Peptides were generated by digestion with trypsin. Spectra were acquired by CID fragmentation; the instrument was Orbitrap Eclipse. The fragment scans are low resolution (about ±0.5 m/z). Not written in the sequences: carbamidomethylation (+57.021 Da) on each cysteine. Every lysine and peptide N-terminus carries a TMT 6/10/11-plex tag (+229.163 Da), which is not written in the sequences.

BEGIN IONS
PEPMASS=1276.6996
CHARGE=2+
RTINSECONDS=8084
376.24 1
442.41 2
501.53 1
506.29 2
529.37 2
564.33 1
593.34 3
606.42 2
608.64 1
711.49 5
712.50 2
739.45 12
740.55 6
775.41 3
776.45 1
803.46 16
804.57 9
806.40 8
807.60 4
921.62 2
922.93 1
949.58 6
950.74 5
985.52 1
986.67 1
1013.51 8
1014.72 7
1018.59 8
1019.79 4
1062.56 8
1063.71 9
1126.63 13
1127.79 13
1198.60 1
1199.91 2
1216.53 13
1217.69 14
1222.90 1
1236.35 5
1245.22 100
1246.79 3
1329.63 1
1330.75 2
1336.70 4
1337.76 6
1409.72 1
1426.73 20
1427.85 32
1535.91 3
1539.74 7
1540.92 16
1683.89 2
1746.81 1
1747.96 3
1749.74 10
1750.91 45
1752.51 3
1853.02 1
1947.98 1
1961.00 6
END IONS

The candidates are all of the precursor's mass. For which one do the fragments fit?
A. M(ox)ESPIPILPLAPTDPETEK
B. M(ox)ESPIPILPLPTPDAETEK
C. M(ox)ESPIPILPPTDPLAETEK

Choice B (M(ox)ESPIPILPLPTPDAETEK).

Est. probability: 0.99
Labelled peaks:
y1: 376.24
y3: 606.42
y5: 806.40
y7: 1018.59
y9: 1216.53
y11: 1426.73
y12: 1539.74
y14: 1749.74
b3: 593.34
b5: 803.46
b7: 1013.51
b8: 1126.63
b10: 1336.70
y9-H2O: 1198.60
a5: 775.41
b5 isotope: 804.57